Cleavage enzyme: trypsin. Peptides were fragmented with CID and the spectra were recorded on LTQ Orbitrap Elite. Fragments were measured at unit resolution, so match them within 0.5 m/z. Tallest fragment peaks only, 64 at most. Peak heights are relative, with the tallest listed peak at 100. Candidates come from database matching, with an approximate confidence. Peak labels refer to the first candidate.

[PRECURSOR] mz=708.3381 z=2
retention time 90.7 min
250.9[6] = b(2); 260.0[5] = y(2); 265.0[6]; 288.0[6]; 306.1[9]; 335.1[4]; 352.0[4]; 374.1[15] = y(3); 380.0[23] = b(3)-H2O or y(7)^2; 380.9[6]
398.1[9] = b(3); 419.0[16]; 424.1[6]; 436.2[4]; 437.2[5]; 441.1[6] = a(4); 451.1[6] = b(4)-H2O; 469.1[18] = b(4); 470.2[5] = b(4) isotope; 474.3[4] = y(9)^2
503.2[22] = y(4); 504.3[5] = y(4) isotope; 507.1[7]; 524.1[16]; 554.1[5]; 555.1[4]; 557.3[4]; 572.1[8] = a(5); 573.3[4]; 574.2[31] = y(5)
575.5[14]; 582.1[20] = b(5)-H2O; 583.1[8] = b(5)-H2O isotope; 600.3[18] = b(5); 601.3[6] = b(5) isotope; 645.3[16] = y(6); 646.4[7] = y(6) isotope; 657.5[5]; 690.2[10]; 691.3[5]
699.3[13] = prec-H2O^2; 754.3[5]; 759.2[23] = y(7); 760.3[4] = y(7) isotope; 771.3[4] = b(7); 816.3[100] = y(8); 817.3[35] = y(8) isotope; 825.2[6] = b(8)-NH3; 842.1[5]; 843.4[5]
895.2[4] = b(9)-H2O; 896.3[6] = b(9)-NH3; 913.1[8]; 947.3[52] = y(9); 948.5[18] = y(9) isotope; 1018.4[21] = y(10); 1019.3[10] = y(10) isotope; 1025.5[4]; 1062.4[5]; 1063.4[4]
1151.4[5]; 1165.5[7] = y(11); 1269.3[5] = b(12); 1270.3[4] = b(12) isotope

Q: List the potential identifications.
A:
#1 YSFAMGNAAENIK (99%)